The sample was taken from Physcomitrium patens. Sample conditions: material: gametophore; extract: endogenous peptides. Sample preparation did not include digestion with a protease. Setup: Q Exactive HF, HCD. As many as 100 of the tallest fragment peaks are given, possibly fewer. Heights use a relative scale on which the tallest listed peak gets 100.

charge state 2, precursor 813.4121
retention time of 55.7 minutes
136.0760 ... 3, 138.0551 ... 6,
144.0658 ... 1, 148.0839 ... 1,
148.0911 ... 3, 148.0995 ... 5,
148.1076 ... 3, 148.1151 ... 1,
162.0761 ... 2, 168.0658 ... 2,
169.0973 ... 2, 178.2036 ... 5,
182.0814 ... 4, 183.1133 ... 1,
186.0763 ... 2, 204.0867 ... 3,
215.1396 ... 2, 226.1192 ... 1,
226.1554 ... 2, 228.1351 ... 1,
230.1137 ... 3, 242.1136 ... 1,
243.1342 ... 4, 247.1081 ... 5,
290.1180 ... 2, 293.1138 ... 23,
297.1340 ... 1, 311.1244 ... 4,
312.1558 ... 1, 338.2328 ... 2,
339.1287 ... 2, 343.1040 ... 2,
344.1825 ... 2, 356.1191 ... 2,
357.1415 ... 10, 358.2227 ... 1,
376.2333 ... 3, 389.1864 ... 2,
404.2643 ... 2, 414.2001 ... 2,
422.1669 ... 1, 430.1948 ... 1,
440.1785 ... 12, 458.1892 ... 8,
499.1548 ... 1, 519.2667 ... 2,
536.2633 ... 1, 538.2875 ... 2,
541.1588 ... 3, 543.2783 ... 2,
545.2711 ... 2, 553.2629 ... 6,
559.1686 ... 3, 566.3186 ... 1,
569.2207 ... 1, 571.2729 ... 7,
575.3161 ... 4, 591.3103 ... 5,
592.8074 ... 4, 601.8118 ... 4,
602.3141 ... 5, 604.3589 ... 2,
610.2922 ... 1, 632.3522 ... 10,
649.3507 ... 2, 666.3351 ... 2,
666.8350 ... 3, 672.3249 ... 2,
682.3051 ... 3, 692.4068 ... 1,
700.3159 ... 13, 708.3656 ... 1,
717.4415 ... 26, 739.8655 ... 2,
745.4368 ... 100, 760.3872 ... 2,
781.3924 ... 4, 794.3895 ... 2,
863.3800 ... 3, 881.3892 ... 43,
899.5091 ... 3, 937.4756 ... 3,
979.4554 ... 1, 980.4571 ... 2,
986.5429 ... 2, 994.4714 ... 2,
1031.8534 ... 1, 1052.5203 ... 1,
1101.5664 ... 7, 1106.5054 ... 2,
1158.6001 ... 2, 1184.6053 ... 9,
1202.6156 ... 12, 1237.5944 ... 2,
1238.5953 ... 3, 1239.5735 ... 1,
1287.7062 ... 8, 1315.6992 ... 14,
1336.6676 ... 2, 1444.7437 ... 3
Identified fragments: 182.0814 (y1 +Y); 311.1244 (y2 +E); 881.3892 (y8); 994.4714 (y9 +I); 519.2667 (b5); 632.3522 (b6 +L); 745.4368 (b7 +I); 899.5091 (b9 +PG); 986.5429 (b10 +S); 1101.5664 (b11 +D); 1202.6156 (b12 +T); 601.8118 (b12^2+); 1315.6992 (b13 +I); 1444.7437 (b14 +E); 293.1138 (y2-H2O); 863.3800 (y8-H2O); 1184.6053 (b12-H2O); 592.8074 (b12-H2O^2+); 649.3507 (b13-H2O^2+); 604.3589 (a6); 717.4415 (a7); 1287.7062 (a13); 215.1396 (internal-TI); 242.1136 (internal-PGS); 243.1342 (internal-IE); 344.1825 (internal-TIE); 357.1415 (internal-PGSD); 458.1892 (internal-PGSDT); 571.2729 (internal-PGSDTI); 136.0760 (immonium Y); 602.3141 (b12^2+ 13C)
Candidate: ARGAYLIPGSDTIEY - confident
Modified residues: none; Molecular formula: C73H112N18O24; Precursor mass error: -0.0 ppm; Cleavages seen: 9 of 14; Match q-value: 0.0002; Protein: Uncharacterized protein (LOC112273540, A0A7I4BZP8)